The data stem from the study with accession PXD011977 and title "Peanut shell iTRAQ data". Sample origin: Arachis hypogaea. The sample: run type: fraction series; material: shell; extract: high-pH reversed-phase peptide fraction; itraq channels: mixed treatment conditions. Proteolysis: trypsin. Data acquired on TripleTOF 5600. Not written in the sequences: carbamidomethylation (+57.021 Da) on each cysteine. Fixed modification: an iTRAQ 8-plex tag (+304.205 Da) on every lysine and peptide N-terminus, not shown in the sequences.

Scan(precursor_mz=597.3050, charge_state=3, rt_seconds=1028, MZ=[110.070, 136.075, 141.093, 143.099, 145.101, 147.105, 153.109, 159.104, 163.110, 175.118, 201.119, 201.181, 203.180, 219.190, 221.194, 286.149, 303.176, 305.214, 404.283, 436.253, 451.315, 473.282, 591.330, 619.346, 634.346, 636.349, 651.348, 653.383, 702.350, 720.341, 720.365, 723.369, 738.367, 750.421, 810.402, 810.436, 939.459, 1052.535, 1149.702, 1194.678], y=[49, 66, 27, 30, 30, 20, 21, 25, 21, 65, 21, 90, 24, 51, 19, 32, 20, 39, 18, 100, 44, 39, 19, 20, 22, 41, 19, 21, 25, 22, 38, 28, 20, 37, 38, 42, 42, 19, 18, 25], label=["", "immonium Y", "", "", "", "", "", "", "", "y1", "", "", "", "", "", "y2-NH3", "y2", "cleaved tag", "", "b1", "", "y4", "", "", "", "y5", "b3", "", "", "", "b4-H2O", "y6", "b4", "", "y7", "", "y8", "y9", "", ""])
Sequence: MQSSLESSYGIQR
Match confidence: very high, 99%
Modifications: only the fixed ones
Calculated mass: 1788.8983 Da
Error: -2.9 ppm
Bonds covered: 10 of 12
Observed mass: 1788.893 Da